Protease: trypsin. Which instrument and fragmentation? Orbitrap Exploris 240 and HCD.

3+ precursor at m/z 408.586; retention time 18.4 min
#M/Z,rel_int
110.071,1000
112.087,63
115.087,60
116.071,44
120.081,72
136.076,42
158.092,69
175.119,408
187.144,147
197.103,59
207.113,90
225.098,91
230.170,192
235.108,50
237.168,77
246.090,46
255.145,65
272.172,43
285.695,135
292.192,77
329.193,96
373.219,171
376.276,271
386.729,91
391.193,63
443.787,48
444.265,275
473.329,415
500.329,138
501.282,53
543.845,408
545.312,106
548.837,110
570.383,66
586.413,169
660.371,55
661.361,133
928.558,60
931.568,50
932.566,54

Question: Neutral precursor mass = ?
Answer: From (m/z − 1.00728) × 3 we get 1222.736 Da.

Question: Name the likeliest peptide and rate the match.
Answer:
1. HSLSGRPLK[TMT6plex]: secure

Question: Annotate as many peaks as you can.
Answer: 110.071 = imm. H, 112.087 = imm. R-NH3, 197.103 = a2, 225.098 = b2, 230.170 = cleaved tag, 376.276 = y1, 443.787 = y6++, 500.329 = y7++, 543.845 = y8++, 586.413 = y3

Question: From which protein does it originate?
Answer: Heterogeneous nuclear ribonucleoprotein M (Hnrnpm, Q9D0E1), residues 134 to 142.

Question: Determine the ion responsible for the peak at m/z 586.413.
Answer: You are looking at y3 at m/z 586.413, which corresponds to the last 3 residues (PLK), charge 1+.